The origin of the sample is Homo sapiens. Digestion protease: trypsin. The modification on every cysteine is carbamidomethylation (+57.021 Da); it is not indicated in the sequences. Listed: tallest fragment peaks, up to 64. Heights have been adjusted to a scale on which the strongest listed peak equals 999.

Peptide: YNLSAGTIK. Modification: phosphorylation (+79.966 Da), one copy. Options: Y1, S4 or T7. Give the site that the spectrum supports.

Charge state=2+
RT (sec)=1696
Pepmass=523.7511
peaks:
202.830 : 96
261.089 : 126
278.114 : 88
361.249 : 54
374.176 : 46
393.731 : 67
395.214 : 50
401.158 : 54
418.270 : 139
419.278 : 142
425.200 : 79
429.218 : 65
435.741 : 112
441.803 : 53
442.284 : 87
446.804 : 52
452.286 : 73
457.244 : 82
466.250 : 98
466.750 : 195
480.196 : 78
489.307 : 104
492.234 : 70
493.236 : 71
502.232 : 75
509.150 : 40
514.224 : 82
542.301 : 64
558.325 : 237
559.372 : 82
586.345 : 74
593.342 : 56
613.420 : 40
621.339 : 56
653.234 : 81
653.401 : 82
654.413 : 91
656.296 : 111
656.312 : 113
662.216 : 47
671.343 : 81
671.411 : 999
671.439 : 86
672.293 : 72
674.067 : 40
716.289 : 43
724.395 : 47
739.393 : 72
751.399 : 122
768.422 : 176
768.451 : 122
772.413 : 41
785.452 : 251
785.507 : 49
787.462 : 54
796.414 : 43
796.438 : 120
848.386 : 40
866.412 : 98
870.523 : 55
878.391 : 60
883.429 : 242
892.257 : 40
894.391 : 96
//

Evidence: b2 at 278.114, y6 at 656.296 and y8 at 883.429. Fits S4. Does not fit Y1. Localization to S4 is in line with y3 at 361.249, y4 at 418.270 and y5 at 489.307; localization to T7 is not. Site: S4. Peptide: YNLS[Phospho]AGTIK.

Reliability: almost certain, 99%
Assigned peaks: 361.249: y3 +TIK; 418.270: y4 +G; 489.307: y5 +A; 656.296: y6 +S[Phospho]; 883.429: y8 +NL; 278.114: b2 +YN; 558.325: y6-H3PO4; 671.411: y7-H3PO4; 785.452: y8-H3PO4; 866.412: y8-NH3; 261.089: b2-NH3; 374.176: b3-NH3